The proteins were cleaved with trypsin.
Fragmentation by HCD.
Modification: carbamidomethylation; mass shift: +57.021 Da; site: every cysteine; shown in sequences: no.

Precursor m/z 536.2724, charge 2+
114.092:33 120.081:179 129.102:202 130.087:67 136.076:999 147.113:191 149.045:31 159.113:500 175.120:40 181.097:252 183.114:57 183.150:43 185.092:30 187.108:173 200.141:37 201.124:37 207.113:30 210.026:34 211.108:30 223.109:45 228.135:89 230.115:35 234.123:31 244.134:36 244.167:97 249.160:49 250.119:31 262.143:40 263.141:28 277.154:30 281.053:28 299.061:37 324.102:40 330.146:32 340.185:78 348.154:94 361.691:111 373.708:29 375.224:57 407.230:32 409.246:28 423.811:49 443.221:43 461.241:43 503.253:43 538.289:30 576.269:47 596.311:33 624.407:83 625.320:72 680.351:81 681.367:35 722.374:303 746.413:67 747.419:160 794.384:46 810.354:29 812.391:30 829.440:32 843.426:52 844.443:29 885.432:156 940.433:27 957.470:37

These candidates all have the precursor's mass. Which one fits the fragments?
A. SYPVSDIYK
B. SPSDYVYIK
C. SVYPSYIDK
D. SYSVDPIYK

The answer is C, SVYPSYIDK.

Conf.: 99%
Assigned peaks: 129.102 (y1-H2O) | 130.087 (y1-NH3) | 136.076 (immonium Y) | 147.113 (y1) | 159.113 (a2) | 185.092 (int. PS) | 187.108 (b2) | 249.160 (int. YI-CO) | 262.143 (y2) | 263.141 (int. VY) | 277.154 (int. YI) | 330.146 (int. YPS-H2O) | 348.154 (int. YPS) | 361.691 (y6^2) | 375.224 (y3) | 443.221 (y7^2) | 461.241 (int. PSYI) | 538.289 (y4) | 576.269 (int. PSYID) | 625.320 (y5) | 722.374 (y6) | 885.432 (y7)